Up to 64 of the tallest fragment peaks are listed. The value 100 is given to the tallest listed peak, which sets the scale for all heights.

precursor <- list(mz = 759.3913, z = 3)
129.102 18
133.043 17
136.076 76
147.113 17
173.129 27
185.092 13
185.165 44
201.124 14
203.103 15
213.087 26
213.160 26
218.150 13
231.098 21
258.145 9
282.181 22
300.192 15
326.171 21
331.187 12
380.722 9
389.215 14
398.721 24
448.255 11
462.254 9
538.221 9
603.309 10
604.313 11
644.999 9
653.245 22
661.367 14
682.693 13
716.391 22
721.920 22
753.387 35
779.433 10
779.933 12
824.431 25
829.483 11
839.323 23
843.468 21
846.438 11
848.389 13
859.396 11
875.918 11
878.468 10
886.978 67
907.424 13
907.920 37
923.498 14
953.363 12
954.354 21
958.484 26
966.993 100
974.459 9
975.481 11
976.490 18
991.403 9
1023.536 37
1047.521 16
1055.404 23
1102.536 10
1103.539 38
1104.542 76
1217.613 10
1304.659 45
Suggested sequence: ETIC[Carbamidomethyl]SQDERISKLEQQLAK (99%)
Mods: carbamidomethylation on C4
Monoisotopic mass: 2275.1478 Da
Error: +1.9 ppm
Matched intensity: 40%
Bond coverage: 10 of 18
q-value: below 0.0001
Neutral mass: 2275.152 Da
Matched peaks: 966.993 is y16^2+; 886.978 is y15^2+; 1023.536 is y17^2+; 753.387 is precursor-H2O^3+; 958.484 is y16-NH3^2+; 213.087 is b2-H2O; 716.391 is y6; 721.920 is y12^2+; 843.468 is y14^2+; 231.098 is b2; 326.171 is b3-H2O; 129.102 is y1-H2O; 133.043 is imm. C(cam); 147.113 is y1; 203.103 is a2; 201.124 is y2-NH3; 218.150 is y2; 682.693 is y17^3+; 779.933 is y13^2+ iso1; 829.483 is y7; 878.468 is y15-NH3^2+; 779.433 is y13^2+; 644.999 is y16^3+
Another precursor seems to contribute: LVSIGAEEIVDGNAK, 2+, precursor 757.90. Ions: 213.160 is b2; 300.192 is b3; 389.215 is y4; 603.309 is y6; 1102.536 is y11

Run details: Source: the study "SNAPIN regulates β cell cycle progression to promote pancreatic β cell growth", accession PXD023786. The sample analysed here came from Mus musculus. The sample: strain: Min6; material: pancreatic beta cell line cells; treatment: anti-Flag pull-down; extract: Flag immunoprecipitation eluate. The peptides come from proteins digested with trypsin. Run on Orbitrap Fusion Lumos, fragmented with HCD.